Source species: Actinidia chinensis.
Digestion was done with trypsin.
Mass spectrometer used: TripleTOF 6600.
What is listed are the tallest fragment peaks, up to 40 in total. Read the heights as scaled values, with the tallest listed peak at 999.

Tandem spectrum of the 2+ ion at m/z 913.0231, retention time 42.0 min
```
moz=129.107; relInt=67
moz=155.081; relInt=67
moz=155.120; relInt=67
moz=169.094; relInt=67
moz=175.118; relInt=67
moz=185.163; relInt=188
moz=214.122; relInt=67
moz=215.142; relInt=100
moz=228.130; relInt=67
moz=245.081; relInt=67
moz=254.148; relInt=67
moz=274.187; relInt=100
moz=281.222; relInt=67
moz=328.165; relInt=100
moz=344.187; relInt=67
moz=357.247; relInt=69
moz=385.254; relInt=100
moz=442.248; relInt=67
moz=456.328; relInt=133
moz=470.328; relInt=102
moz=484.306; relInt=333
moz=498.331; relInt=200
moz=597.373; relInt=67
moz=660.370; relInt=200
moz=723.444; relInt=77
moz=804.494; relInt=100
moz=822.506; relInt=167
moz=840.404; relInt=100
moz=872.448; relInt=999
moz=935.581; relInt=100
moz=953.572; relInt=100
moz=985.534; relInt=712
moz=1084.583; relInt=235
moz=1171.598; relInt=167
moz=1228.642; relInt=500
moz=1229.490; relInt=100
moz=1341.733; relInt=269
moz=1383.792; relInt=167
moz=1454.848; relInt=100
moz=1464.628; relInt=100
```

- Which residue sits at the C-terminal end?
  R, that is, arginine.

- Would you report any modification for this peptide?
  Nope.

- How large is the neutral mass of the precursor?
  That works out to 1824.032 Da: (m/z − 1.00728) × 2.

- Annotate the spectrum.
  175.12: y(1)
274.19: y(2)
660.37: y(6)
872.45: y(8)
985.53: y(9)
1084.58: y(10)
1228.64: y(12)
1341.73: y(13)
1454.85: y(14)
484.31: b(5)
723.44: b(8)-H2O
822.51: b(9)-H2O
935.58: b(10)-H2O
185.16: a(2)

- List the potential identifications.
  VIGTLLGSVLPDGTIDVR, 0.99